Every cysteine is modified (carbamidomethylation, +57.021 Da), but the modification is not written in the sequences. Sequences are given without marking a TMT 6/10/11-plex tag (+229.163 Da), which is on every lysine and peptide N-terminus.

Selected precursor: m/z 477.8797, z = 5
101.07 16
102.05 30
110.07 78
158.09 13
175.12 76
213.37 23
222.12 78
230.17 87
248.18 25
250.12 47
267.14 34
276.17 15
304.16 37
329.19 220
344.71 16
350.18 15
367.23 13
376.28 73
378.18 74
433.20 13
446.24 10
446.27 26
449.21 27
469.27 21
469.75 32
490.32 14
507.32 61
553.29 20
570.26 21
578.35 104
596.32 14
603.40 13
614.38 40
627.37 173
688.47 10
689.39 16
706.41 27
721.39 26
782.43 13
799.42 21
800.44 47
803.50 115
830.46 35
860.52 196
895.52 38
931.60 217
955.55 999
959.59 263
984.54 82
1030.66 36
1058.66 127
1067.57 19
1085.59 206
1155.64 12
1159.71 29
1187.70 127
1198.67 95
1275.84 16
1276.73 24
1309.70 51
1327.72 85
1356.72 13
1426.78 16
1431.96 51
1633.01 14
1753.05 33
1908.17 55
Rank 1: TKDGVVEITGKHEER
Match confidence: confident
Could also be: -
Modified residues: only the fixed ones
Formula: C95[13C]12H180N25[15N]3O32
Theoretical neutral mass: 2384.3632 Da
Bond coverage: 12 of 14
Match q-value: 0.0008
Protein match: Heat shock protein beta-1 (HSPB1, P04792)
Position in protein: 113-127
Measured neutral mass: 2384.362 Da
What each peak is: 175.12 y1; 304.16 y2; 433.20 y3; 570.26 y4; 984.54 y6; 1085.59 y7; 1198.67 y8; 1327.72 y9; 1426.78 y10; 688.47 b2; 803.50 b3; 860.52 b4; 959.59 b5; 1058.66 b6; 1187.70 b7; 158.09 y1-NH3; 1067.57 y7-H2O; 1309.70 y9-H2O; 931.60 a5; 1030.66 a6; 1159.71 a7; 102.05 immonium E; 110.07 immonium H; 230.17 whole tag

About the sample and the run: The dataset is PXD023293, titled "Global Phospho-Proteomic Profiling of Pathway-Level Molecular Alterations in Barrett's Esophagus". In terms of species, the sample is from Homo sapiens. The sample: material: esophageal biopsy; multiplexed: Barrett's esophagus, paired adjacent normal and non-Barrett's control biopsies. The proteins were cleaved with trypsin. The peptides were measured on Q Exactive HF-X. Peaks come from MaxQuant's processed lists, in which most multiply charged fragments are given as 1+.